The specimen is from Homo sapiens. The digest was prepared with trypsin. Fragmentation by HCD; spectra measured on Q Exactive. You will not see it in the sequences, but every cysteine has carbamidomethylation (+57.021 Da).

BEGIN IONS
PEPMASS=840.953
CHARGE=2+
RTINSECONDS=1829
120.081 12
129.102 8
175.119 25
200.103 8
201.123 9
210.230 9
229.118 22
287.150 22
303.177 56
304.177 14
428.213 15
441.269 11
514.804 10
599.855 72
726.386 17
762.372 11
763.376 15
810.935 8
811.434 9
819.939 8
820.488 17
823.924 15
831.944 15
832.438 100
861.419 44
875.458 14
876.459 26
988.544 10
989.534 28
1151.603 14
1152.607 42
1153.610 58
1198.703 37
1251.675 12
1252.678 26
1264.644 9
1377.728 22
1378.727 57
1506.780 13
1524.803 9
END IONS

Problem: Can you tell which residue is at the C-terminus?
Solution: Arginine, written R.

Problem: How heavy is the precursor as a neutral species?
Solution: 1679.891 Da [(m/z − 1.00728) × 2].

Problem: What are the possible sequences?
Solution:
1. FRLFQKPANFEQR - high

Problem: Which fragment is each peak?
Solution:
  175.119 y1 +R
  303.177 y2 +Q
  861.419 y7
  1264.644 y10 +FQK
  1377.728 y11 +L
  304.177 b2 +FR
  820.488 b6
  1378.727 b11
  1506.780 b12 +Q
  287.150 b2-NH3
  831.944 p-H2O++
  832.438 p-NH3++
  120.081 imm. F
Looks chimeric with: VEAQVYILSKEEGGR, charge 2, m/z 839.44; its peaks: b2 229.118, b4 428.213, y7 762.372, y8 875.458, y9 988.544, y10 1151.603